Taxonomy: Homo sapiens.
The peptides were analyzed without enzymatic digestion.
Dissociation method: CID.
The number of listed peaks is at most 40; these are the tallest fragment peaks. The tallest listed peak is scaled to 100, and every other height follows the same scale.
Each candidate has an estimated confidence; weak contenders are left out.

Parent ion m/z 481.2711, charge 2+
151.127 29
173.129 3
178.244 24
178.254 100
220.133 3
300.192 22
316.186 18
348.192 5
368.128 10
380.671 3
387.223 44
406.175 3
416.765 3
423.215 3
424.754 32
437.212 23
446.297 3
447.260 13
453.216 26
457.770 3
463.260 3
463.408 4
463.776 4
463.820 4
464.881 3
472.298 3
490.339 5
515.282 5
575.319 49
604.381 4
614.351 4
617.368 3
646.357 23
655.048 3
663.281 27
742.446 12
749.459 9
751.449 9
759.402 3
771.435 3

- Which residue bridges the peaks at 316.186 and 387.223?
  Between the peaks lies a gap of 71.037, matching alanine (A), for which the residue mass is 71.037.

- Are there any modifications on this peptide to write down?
  None to report.

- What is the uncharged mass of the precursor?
  First m/z − 1.00728, then × 2: 960.528 Da.

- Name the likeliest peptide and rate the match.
  ALYVQAPTV
Estimated confidence: near certain
Lower-ranked matches: none close

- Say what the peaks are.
  y3 = 316.186, b3 = 348.192, y4 = 387.223, b4 = 447.260, y5 = 515.282, b5 = 575.319, y6 = 614.351, b6 = 646.357, y7-H2O = 759.402

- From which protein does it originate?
  Pachytene checkpoint protein 2 homolog (TRIP13, Q15645), residues 397 to 405.

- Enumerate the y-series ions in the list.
  y3, y4, y5 and y6.

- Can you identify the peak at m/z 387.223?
  m/z 387.223 is assigned as y4, that is, the last 4 residues (APTV), charge 1+.